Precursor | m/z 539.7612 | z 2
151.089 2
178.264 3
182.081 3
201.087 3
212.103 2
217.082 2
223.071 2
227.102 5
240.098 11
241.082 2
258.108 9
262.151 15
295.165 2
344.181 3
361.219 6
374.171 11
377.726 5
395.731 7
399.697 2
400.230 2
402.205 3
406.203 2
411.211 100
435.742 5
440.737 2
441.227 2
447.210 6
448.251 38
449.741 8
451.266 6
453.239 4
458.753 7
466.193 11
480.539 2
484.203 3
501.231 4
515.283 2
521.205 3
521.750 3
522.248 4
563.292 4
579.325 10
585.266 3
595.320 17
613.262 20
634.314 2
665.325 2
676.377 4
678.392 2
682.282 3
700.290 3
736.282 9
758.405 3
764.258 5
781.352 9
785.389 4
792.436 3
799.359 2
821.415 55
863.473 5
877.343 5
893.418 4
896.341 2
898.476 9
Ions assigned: y2 +SR (262.151), y3 +V (361.219), y4 +S (448.251), y5 +F (595.320), y7 +PE (821.415), y7++ (411.211), b2 +EQ (258.108), b4 +PE (484.203), y7-H2O++ (402.205), b2-H2O (240.098), b2-NH3 (241.082), b4-H2O (466.193), b5-H2O (613.262), b6-H2O (700.290), b7-H2O (799.359), internal PE (227.102), internal PEF (374.171)
Best hit: EQPEFSVSR
Assignment confidence: firm
Modified residues: none | Elemental formula: C46H71N13O17 | Calculated mass: 1077.5091 Da | Explained intensity: 63% | Bond coverage: 5 of 8 | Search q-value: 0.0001 | Source protein: Integrin beta-4 (ITGB4, P16144) | Protein positions: 995-1003 | Measured neutral mass: 1077.508 Da | Order taken from the database: E1-Q2, P3-E4, S8-R9

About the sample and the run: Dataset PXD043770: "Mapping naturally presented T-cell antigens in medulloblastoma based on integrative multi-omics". The origin of the sample is Homo sapiens. Conditions of this sample: material: brain tumor tissue; clinical group: medulloblastoma; extract: HLA class I immunoprecipitation (W6/32). Enzyme: none (no digestion step). Run on Orbitrap Fusion Lumos, fragmented with CID.